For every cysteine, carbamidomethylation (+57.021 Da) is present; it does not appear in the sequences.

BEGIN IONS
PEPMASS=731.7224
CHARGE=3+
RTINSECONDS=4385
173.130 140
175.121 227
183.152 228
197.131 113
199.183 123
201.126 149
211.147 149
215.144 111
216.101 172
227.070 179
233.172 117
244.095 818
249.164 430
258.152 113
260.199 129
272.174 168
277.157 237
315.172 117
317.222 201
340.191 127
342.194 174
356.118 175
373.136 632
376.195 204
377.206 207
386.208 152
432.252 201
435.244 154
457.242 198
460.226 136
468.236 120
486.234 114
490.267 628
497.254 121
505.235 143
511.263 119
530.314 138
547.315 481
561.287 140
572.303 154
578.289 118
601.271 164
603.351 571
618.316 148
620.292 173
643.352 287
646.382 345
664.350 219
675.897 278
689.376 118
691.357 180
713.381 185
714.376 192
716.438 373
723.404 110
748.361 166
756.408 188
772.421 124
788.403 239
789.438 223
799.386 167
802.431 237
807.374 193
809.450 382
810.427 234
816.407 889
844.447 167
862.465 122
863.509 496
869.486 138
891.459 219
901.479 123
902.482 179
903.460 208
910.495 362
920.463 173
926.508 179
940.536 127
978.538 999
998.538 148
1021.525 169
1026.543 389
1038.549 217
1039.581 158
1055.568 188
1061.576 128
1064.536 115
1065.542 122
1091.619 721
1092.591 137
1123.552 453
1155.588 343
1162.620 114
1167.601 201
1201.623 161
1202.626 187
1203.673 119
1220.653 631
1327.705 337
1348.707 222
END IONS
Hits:
- DNSFRPVPLEQTYVGITEK	0.90
Formula: C98H153N25O32
Monoisotopic mass: 2192.1113 Da
Source protein: U5 small nuclear ribonucleoprotein 200 kDa helicase (SNRNP200, O75643)
Organism: Homo sapiens
Observed mass: 2192.145 Da
Cleavage: one end was not made by the enzyme
Order taken from the database: D1-V7, P8-L9, G15-I16, T17-K19
What each peak is:
- 377.206: y3
- 511.263: y9-NH3(2+)
- 547.315: y5
- 646.382: y6
- 689.376: y12(2+)
- 799.386: b7-NH3
- 809.450: y7
- 816.407: b7
- 910.495: y8
- 1021.525: y9-NH3
- 1026.543: b9
- 1038.549: y9
- 1155.588: b10
- 1167.601: y10

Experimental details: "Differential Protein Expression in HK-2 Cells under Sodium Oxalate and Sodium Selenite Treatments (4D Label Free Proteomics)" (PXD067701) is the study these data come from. Sampled organism(s): Homo sapiens. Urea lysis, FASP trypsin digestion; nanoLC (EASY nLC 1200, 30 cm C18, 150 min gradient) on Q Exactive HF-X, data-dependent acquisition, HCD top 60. Sample details: strain: HK-2; material: cells; treatment: sodium oxalate. Proteins were digested with trypsin. The experiment used HCD for fragmentation.